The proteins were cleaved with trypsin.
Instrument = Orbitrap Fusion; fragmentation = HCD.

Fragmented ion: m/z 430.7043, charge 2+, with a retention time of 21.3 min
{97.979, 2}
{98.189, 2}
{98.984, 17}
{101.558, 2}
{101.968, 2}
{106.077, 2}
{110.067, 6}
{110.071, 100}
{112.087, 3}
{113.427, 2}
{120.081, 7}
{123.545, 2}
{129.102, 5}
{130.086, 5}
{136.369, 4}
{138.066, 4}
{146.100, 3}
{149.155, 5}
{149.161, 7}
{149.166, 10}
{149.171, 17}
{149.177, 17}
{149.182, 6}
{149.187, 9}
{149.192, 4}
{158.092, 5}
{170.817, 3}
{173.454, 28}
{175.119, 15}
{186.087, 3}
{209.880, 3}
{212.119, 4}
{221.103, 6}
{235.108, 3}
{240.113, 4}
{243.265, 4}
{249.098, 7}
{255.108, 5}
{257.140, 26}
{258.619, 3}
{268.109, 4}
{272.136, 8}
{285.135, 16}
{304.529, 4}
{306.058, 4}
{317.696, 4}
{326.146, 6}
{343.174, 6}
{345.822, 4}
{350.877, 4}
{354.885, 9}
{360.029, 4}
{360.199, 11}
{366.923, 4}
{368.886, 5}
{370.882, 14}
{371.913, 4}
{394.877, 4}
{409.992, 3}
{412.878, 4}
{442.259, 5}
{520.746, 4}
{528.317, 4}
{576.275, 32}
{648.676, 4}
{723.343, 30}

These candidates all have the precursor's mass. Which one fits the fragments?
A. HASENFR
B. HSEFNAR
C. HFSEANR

Choice C (HFSEANR). Number of matched b and y ions: 2 for A, 3 for B and 5 for C.

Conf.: 95%
Fragment annotation: 110.071 -> immonium H, 576.275 -> y5, 723.343 -> y6, 257.140 -> a2, 285.135 -> b2, 175.119 -> y1, 360.199 -> y3, 272.136 -> y2-NH3, 120.081 -> immonium F, 343.174 -> y3-NH3, 158.092 -> y1-NH3, 186.087 -> int AN, 235.108 -> int FS, 112.087 -> immonium R-NH3